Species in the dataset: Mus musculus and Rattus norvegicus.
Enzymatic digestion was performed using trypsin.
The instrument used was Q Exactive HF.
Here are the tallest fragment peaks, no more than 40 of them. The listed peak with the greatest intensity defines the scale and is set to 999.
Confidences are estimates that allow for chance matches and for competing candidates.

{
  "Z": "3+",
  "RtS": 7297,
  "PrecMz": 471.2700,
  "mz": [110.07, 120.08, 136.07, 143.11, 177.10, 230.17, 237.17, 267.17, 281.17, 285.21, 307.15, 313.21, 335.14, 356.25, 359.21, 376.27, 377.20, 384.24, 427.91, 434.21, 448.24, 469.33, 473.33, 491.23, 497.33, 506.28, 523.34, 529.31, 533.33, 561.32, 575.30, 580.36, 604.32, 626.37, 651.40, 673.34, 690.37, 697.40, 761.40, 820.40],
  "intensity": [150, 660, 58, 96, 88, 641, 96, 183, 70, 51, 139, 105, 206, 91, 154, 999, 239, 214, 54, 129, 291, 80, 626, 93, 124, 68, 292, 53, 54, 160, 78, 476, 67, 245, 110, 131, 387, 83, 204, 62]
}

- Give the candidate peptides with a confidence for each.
  1) (+229.16)-M(+15.99)AIEAAGFK(+229.16) - 99%

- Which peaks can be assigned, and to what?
  376.27 is y1 | 523.34 is y2 | 580.36 is y3 | 651.40 is y4 | 377.20 is b1 | 448.24 is b2 | 561.32 is b3 | 690.37 is b4 | 761.40 is b5 | 384.24 is b2-CH4SO | 497.33 is b3-CH4SO | 626.37 is b4-CH4SO | 697.40 is b5-CH4SO | 533.33 is a3 | 120.08 is immonium F | 230.17 is tag ion